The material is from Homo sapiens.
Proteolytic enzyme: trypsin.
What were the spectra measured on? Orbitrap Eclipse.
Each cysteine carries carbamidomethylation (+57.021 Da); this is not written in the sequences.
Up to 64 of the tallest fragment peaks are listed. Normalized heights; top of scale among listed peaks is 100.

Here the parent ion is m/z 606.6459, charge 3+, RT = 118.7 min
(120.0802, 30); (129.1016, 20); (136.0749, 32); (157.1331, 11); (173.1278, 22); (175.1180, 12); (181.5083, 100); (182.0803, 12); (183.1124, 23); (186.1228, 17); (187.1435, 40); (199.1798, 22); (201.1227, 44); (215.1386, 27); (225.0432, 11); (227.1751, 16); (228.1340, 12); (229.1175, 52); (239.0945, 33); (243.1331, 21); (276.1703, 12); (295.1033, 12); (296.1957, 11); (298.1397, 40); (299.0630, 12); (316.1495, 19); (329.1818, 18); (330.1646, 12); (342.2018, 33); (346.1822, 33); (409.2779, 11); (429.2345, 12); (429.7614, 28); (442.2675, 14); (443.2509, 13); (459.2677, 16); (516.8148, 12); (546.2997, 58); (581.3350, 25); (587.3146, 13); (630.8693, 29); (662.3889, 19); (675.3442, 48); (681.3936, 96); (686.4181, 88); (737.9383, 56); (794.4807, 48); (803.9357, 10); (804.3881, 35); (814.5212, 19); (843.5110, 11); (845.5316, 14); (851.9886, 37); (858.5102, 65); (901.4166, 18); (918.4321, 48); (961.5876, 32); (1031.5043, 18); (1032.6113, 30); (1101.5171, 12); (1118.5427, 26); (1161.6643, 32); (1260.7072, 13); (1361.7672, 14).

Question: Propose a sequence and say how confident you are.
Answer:
  DSLLSALSLNEESLGNR - 99%

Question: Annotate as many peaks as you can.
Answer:
175.1180,y1+
346.1822,y3+
459.2677,y4+
546.2997,y5+
675.3442,y6+
804.3881,y7+
918.4321,y8+
1031.5043,y9+
1118.5427,y10+
316.1495,b3+
429.2345,b4+
587.3146,b6+
901.4166,y8-NH3+
1101.5171,y10-NH3+
298.1397,b3-H2O+
330.1646,int ESL

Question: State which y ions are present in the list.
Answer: y1, y3, y4, y5, y6, y7, y8, y9 and y10.

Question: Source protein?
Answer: Eukaryotic translation initiation factor 4B (EIF4B, P23588), residues 148 to 164.

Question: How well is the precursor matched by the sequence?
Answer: The theoretical m/z is 606.6462, which gives an error of -0.4 ppm.